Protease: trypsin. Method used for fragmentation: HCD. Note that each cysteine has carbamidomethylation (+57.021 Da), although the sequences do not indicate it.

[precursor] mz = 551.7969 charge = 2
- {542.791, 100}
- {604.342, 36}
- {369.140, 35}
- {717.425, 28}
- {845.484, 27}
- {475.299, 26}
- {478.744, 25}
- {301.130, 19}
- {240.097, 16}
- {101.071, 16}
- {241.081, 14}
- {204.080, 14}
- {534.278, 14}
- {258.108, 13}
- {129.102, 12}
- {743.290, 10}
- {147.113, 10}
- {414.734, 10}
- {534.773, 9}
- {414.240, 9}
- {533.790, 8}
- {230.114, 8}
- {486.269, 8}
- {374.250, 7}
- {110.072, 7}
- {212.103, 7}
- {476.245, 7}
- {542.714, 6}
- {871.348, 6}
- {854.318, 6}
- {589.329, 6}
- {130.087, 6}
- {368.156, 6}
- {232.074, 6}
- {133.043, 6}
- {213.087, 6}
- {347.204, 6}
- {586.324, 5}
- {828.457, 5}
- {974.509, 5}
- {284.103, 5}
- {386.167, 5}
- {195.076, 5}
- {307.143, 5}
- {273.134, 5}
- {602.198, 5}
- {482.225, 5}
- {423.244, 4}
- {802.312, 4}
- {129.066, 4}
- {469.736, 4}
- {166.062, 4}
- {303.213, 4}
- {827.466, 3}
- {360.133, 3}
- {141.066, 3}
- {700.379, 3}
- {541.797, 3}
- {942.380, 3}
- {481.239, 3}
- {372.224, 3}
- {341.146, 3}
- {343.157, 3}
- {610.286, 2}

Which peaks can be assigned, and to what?
m/z 147.113: y1 +K
m/z 303.213: y2 +R
m/z 374.250: y3 +A
m/z 475.299: y4 +T
m/z 604.342: y5 +E
m/z 717.425: y6 +L
m/z 845.484: y7 +Q
m/z 423.244: y7++
m/z 258.108: b2 +QE
m/z 386.167: b3 +Q
m/z 478.744: b8++
m/z 129.102: y1-H2O
m/z 130.087: y1-NH3
m/z 827.466: y7-H2O
m/z 828.457: y7-NH3
m/z 414.240: y7-H2O++
m/z 414.734: y7-NH3++
m/z 240.097: b2-H2O
m/z 241.081: b2-NH3
m/z 368.156: b3-H2O
m/z 369.140: b3-NH3
m/z 481.239: b4-H2O
m/z 482.225: b4-NH3
m/z 610.286: b5-H2O
m/z 469.736: b8-H2O++
m/z 101.071: a1
m/z 230.114: a2
m/z 542.791: precursor-H2O++

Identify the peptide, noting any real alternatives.
1) QEQLETARK	0.99

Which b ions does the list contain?
b2, b3 and b8.

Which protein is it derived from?
Glycerol-3-phosphate dehydrogenase, mitochondrial (GPD2, P43304), residues 589 to 597.